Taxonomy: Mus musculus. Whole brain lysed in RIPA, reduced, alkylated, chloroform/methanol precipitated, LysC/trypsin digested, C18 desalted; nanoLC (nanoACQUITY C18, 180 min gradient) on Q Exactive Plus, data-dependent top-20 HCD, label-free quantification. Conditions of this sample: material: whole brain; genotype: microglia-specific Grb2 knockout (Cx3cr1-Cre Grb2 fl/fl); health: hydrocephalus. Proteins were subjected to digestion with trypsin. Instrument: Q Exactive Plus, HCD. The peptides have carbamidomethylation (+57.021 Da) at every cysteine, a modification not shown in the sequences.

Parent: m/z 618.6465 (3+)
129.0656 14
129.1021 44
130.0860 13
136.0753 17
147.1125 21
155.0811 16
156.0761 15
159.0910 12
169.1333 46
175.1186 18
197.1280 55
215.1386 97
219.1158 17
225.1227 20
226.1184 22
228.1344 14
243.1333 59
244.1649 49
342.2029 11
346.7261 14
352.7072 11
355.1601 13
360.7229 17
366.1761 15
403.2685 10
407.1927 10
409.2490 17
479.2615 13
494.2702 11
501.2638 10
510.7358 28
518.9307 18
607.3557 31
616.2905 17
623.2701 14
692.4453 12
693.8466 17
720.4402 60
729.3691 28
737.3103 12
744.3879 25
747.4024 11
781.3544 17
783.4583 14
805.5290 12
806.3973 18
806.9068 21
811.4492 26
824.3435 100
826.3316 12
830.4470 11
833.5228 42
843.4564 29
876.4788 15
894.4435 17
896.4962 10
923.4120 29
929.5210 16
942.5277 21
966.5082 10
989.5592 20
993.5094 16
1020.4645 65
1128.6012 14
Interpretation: EIGPAEEWVVKDQEPK
Assignment confidence: confident
Modified residues: none
Monoisotopic mass: 1852.9207 Da
Matched intensity: 36%
From protein: Reticulon-3 (Rtn3, Q9ES97)
Position in protein: 172-187
Organism: Mus musculus
Labelled peaks:
129.0656 14 none
129.1021 44 y1-H2O
130.0860 13 y1-NH3
136.0753 17 none
147.1125 21 y1
155.0811 16 none
156.0761 15 none
159.0910 12 Imm-W
169.1333 46 none
175.1186 18 none
197.1280 55 none
215.1386 97 a2
219.1158 17 none
225.1227 20 b2-H2O
226.1184 22 int(GPA)
228.1344 14 none
243.1333 59 b2
244.1649 49 y2
342.2029 11 none
346.7261 14 none
352.7072 11 none
355.1601 13 int(QEP)
360.7229 17 none
366.1761 15 none
403.2685 10 none
407.1927 10 none
409.2490 17 none
479.2615 13 none
494.2702 11 none
501.2638 10 y4
510.7358 28 none
518.9307 18 y13+++
607.3557 31 none
616.2905 17 y5
623.2701 14 none
692.4453 12 none
693.8466 17 y11++
720.4402 60 none
729.3691 28 y12++
737.3103 12 none
744.3879 25 y6
747.4024 11 none
781.3544 17 none
783.4583 14 none
805.5290 12 none
806.3973 18 y14++
806.9068 21 none
811.4492 26 none
824.3435 100 none
826.3316 12 none
830.4470 11 none
833.5228 42 none
843.4564 29 y7
876.4788 15 none
894.4435 17 none
896.4962 10 none
923.4120 29 none
929.5210 16 none
942.5277 21 y8
966.5082 10 none
989.5592 20 none
993.5094 16 none
1020.4645 65 none
1128.6012 14 y9